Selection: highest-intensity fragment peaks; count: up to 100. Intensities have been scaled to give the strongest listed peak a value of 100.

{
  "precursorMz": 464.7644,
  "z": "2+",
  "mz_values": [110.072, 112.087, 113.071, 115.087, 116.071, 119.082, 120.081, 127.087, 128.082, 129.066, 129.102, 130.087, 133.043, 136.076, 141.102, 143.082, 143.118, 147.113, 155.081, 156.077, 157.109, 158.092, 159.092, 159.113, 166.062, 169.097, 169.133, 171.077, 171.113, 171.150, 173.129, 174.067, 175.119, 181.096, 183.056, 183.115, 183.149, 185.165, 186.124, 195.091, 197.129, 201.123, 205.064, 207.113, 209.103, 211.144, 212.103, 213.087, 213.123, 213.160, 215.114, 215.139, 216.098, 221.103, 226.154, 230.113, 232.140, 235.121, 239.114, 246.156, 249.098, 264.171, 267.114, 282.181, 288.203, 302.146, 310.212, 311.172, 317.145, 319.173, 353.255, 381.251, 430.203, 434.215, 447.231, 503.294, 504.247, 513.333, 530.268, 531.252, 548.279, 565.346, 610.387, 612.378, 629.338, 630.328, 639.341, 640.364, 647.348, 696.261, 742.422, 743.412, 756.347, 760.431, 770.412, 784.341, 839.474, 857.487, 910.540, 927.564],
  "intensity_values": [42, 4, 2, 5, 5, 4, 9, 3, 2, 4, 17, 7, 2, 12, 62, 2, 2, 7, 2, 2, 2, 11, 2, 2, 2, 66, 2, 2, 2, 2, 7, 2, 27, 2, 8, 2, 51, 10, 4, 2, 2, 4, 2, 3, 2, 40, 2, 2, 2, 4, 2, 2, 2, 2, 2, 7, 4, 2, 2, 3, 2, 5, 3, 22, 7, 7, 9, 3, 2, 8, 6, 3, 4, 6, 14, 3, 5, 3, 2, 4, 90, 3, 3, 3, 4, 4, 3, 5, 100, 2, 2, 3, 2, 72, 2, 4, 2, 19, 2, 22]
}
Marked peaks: {"175.119": "y1 +R", "232.140": "y2 +G", "319.173": "y3 +S", "447.231": "y4 +Q", "548.279": "y5 +T", "647.348": "y6 +V", "760.431": "y7 +L", "857.487": "y8 +P", "169.097": "b2 +AP", "282.181": "b3 +L", "381.251": "b4 +V", "157.109": "y1-H2O", "158.092": "y1-NH3", "215.114": "y2-NH3", "302.146": "y3-NH3", "430.203": "y4-NH3", "530.268": "y5-H2O", "531.252": "y5-NH3", "629.338": "y6-H2O", "742.422": "y7-H2O", "743.412": "y7-NH3", "839.474": "y8-H2O", "264.171": "b3-H2O", "141.102": "a2", "353.255": "a4", "173.129": "int VT-CO", "183.149": "int PL-CO", "185.165": "int LV-CO", "201.123": "int VT", "211.144": "int PL", "212.103": "int TQ-H2O", "213.160": "int LV", "216.098": "int QS", "230.113": "int TQ", "310.212": "int PLV", "317.145": "int TQS", "112.087": "Imm-R-NH3"}
Interpretation: APLVTQSGR - firm, 99%
Modifications: none; Calculated monoisotopic mass: 927.5138 Da; Precursor mass error: +0.5 ppm; Explained intensity: 72%; Precursor neutral mass: 927.514 Da; Order not shown by the fragments: none

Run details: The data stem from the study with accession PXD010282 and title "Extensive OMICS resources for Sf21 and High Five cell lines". Organisms in this study: Spodoptera frugiperda and Trichoplusia ni. Recorded for this sample: strain: Sf21; material: cells; extract: tryptic peptides, high pH reversed-phase prefractionated; method: MaxQuant Andromeda peak list, HCD FTMS. Proteins were digested with trypsin. Where isotope peaks gave a fragment's charge, it was converted to its singly charged m/z.